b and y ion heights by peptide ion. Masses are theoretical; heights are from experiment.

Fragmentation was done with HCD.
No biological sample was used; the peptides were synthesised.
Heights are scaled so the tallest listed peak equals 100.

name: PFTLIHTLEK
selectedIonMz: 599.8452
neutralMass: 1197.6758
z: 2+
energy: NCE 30
peaks:
  147.113: 55  # y1
  245.128: 52  # b2
  346.176: 12  # b3
  459.260: 11  # b4
  490.287: 12  # y4
  551.319: 28  # y9^2
  627.346: 49  # y5
  740.430: 33  # y6
  853.514: 26  # y7
  954.562: 100  # y8
  1052.578: 9  # b9
  1101.630: 33  # y9

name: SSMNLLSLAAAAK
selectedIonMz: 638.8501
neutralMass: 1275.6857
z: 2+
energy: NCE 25
peaks:
  147.113: 4  # y1
  175.071: 7  # b2
  218.150: 7  # y2
  289.187: 8  # y3
  306.112: 2  # b3
  360.224: 11  # y4
  420.155: 15  # b4
  431.261: 12  # y5
  486.298: 2  # y10^2
  533.239: 27  # b5
  544.345: 16  # y6
  551.818: 11  # y11^2
  595.334: 1  # y12^2
  631.377: 80  # y7
  646.323: 8  # b6
  733.355: 2  # b7
  744.461: 100  # y8
  846.439: 1  # b8
  857.545: 29  # y9
  917.476: 2  # b9
  971.588: 37  # y10
  988.513: 1  # b10
  1059.550: 1  # b11
  1102.629: 9  # y11
  1130.587: 1  # b12

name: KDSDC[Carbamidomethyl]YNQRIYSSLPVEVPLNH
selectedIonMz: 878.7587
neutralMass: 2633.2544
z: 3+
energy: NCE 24
peaks:
  156.077: 56  # y1
  270.120: 20  # y2
  446.188: 9  # b4
  452.748: 27  # y8^2
  480.257: 57  # y4
  579.325: 10  # y5
  722.320: 11  # b11^2
  765.836: 7  # b12^2
  809.352: 10  # b13^2
  865.894: 100  # b14^2
  904.489: 49  # y8
  963.954: 13  # b16^2
  1028.476: 17  # b17^2
  1078.010: 73  # b18^2
  1095.044: 10  # y18^2
  1183.078: 12  # b20^2
  1196.073: 11  # y20^2
  1240.100: 27  # b21^2
  1253.587: 9  # y21^2

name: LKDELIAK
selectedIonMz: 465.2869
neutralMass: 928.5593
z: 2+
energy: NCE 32
peaks:
  147.113: 37  # y1
  218.150: 35  # y2
  242.186: 11  # b2
  331.234: 13  # y3
  408.745: 46  # y7^2
  444.318: 8  # y4
  486.256: 5  # b4
  573.361: 17  # y5
  599.340: 13  # b5
  688.388: 100  # y6
  712.424: 5  # b6
  783.461: 3  # b7
  816.483: 28  # y7